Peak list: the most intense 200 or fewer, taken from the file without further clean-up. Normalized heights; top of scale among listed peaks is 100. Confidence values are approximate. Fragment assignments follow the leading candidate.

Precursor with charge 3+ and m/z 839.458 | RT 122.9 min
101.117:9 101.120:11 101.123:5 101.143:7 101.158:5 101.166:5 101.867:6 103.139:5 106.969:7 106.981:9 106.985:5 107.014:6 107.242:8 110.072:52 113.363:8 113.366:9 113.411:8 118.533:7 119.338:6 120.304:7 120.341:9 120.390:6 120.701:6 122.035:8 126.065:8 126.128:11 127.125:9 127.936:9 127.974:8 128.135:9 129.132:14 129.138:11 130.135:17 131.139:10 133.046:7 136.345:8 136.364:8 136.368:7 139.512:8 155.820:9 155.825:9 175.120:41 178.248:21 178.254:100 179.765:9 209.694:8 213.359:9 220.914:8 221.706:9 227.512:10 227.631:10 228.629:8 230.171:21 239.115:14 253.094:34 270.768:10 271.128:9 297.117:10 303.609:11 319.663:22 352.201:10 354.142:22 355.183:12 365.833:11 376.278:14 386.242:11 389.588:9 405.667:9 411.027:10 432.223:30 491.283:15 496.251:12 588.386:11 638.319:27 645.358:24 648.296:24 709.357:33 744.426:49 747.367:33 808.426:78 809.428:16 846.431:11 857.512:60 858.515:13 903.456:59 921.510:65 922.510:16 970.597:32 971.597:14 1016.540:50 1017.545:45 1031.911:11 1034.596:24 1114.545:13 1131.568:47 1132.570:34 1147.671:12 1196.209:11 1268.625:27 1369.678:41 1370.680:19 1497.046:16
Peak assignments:
  175.120 y(1)
  432.223 y(4)
  648.296 y(6)
  747.367 y(7)
  846.431 y(8)
  903.456 y(9)
  1016.540 y(10)
  1131.568 y(11)
  1268.625 y(12)
  1369.678 y(13)
  491.283 b(2)
  638.319 b(3)
  709.357 b(4)
  808.426 b(5)
  921.510 b(6)
  1034.596 b(7)
  1147.671 b(8)
  1114.545 y(11)-NH3
  645.358 b(4)-CH4SO
  744.426 b(5)-CH4SO
  857.512 b(6)-CH4SO
  970.597 b(7)-CH4SO
  239.115 int(TH)
  253.094 int(HD)
  352.201 int(ITH)
  354.142 int(THD)
  110.072 imm H
  230.171 cleaved tag
  126.128 reporter ion
  127.125 reporter ion
  128.135 reporter ion
  129.132 reporter ion
  129.138 reporter ion
  130.135 reporter ion
  131.139 reporter ion
  809.428 b(5) M+1
  858.515 b(6)-CH4SO M+1
  922.510 b(6) M+1
  971.597 b(7)-CH4SO M+1
  1017.545 y(10) M+1
  1132.570 y(11) M+1
  1370.680 y(13) M+1
Possible sequences:
* [TMT6plex]-FNM[Oxidation]AVLLITHDLGVVSEAADR [confident]
Modified residues: a TMT 6/10/11-plex tag on the N-terminus and oxidation on M3 | Molecular formula: C108[13C]4H183N28[15N]O34S | Theoretical neutral mass: 2515.3307 Da | Cleavages seen: 16 of 20 | Protein's organism: Desulfitobacterium hafniense

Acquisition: Taxonomy: Desulfitobacterium hafniense DCB-2. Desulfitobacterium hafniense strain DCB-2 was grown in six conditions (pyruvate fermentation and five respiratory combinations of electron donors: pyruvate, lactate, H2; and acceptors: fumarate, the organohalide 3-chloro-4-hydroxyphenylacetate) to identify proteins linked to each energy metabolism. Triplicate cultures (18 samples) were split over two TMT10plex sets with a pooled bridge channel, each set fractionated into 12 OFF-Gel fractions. Sample conditions: strain: DCB-2; material: cells; extract: OFF-Gel peptide fraction; fraction: 02. Protease: trypsin. Peptides were fragmented with HCD and the spectra were recorded on Orbitrap Fusion Lumos.